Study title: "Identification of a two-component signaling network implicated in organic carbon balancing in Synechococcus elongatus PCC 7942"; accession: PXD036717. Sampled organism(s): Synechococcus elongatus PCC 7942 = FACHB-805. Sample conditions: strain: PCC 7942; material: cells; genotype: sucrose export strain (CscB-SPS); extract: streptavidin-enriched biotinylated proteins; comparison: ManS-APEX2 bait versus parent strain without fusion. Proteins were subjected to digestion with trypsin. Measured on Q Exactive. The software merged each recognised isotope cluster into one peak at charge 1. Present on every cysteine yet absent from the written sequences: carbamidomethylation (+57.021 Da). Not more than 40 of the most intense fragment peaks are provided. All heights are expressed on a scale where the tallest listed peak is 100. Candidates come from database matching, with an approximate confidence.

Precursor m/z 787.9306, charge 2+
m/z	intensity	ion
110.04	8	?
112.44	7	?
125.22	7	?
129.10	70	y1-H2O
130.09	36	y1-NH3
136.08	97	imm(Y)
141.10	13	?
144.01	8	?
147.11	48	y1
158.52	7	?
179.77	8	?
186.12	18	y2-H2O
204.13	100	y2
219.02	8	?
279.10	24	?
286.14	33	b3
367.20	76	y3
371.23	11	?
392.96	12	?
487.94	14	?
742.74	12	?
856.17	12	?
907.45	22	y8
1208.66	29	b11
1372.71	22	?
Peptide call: LGDILRPLNSEYGK 0.90
Precursor error: +0.2 ppm
Intensity explained: 75%
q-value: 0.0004
Organism: Synechococcus elongatus
Measured neutral mass: 1573.847 Da